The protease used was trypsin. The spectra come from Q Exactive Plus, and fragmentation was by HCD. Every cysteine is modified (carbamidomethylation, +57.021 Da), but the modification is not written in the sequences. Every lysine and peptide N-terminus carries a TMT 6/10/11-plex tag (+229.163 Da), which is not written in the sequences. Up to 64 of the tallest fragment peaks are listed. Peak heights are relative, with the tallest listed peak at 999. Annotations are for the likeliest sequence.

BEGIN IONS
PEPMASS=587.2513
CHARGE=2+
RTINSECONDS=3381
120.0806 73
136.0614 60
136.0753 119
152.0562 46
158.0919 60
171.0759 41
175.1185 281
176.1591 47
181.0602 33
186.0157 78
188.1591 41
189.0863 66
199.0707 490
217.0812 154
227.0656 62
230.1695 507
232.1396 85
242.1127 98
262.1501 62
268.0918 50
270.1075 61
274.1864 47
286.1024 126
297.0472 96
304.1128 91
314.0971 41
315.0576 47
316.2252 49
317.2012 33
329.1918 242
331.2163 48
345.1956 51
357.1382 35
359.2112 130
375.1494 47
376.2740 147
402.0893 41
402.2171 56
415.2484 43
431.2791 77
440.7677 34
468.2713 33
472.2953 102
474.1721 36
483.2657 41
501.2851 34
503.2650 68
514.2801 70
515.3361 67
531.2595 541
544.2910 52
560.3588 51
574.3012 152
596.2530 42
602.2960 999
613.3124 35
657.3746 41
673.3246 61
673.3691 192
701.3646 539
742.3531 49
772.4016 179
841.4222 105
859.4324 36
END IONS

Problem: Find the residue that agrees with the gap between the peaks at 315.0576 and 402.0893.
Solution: Here the gap is 87.0317, a match for serine (S) with its residue mass of 87.0320.

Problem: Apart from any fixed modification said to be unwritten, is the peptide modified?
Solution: Yes, it has phosphorylation on S9.

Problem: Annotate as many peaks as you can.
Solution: 186.0157: y1 +S(ph); 315.0576: y2 +E; 402.0893: y3 +S; 345.1956: b1 +D; 402.2171: b2 +G; 531.2595: b3 +E; 602.2960: b4 +A; 701.3646: b5 +V; 772.4016: b6 +A; 859.4324: b7 +S; 217.0812: y2-H3PO4; 297.0472: y2-H2O; 304.1128: y3-H3PO4; 375.1494: y4-H3PO4; 841.4222: b7-H2O; 317.2012: a1; 503.2650: a3; 574.3012: a4; 673.3691: a5; 230.1695: cleaved tag

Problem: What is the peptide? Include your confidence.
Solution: DGEAVASES(ph)
Confidence: probable

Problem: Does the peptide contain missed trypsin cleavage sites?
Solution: No, none.

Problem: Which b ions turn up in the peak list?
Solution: b1, b2, b3, b4, b5, b6 and b7.